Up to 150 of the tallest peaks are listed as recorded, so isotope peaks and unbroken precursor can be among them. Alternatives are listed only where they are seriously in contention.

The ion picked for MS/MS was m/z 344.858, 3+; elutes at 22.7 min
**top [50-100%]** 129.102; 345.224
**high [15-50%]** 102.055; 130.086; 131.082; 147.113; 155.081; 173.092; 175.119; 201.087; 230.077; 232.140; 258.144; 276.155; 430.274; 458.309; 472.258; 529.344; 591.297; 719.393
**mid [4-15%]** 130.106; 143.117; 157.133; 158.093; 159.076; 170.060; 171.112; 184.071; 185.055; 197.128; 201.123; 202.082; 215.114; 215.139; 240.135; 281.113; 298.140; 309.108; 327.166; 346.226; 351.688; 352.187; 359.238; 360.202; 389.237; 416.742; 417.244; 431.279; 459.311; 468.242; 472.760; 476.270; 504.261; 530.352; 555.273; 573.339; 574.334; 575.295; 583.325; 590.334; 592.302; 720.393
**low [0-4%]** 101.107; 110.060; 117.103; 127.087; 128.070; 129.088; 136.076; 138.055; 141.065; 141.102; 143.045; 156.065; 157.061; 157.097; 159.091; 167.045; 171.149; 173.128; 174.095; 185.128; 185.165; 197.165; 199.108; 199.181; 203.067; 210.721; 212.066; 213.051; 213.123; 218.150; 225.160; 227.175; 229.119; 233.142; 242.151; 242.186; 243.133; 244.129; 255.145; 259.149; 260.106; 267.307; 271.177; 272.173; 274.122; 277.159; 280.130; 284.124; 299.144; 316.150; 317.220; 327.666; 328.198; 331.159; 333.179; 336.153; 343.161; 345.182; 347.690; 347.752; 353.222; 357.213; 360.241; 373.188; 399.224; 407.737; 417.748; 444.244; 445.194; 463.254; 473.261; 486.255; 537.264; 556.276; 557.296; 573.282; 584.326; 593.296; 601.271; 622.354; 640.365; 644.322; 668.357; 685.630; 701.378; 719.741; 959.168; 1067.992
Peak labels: y1 +K = 147.113, y2 +E = 276.155, y3 +I = 389.237, y4 +S = 476.270, y5 +D = 591.297, y6 +K = 719.393, y6++ = 360.202, y7++ +L = 416.742, b2 +AE = 201.087, b5 +LKD = 557.296, b6 +S = 644.322, y1-H2O = 129.102, y1-NH3 = 130.086, y2-H2O = 258.144, y5-H2O = 573.282, y6-H2O = 701.378, y6-NH3++ = 351.688, y7-H2O++ = 407.737, y8-H2O++ = 472.258, b4-NH3++ = 213.123, a2 = 173.092, int DSI-H2O = 298.140, int DSI = 316.150, int KDS = 331.159, int LKD = 357.213, int LKDS = 444.244, int DSIE = 445.194, int ELKD = 486.255, K immonium = 101.107, E immonium = 102.055, y1-H2O iso1 = 130.106, a2 iso1 = 174.095, y2-H2O iso1 = 259.149, y2 iso1 = 277.159, int DSI-H2O iso1 = 299.144, y6-NH3++ iso1 = 352.187, y7++ iso1 = 417.244, y7++ iso2 = 417.748, y8-H2O++ iso1 = 472.760, y8-H2O++ iso2 = 473.261, y5 iso1 = 592.302, y6 iso1 = 720.393
Possible peptides:
#1 AELKDSIEK: 99%
Modified residues: none | Elemental formula: C44H77N11O17 | Theoretical neutral mass: 1031.5499 Da | Explained intensity: 47% | Source protein: Malate dehydrogenase (AXG93_3384s1160, A0A176WH29) | Location: 335-343 | Precursor neutral mass: 1031.552 Da

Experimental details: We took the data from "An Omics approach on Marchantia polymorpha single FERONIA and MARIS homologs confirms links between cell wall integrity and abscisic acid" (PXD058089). The sample was prepared from Marchantia polymorpha. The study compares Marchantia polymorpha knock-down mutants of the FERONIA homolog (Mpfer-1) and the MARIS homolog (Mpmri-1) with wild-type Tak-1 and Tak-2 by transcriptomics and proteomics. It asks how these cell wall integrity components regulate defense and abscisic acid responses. Experimental condition: run type: fraction series; material: thallus with rhizoids; pooled conditions: Tak-1, Tak-2, Mpfer-1, Mpmri-1; extract: strong cation exchange fractionation; fraction: SCX fraction 6. Peptides were generated by digestion with trypsin. Fragmentation by HCD; spectra measured on Q Exactive Plus.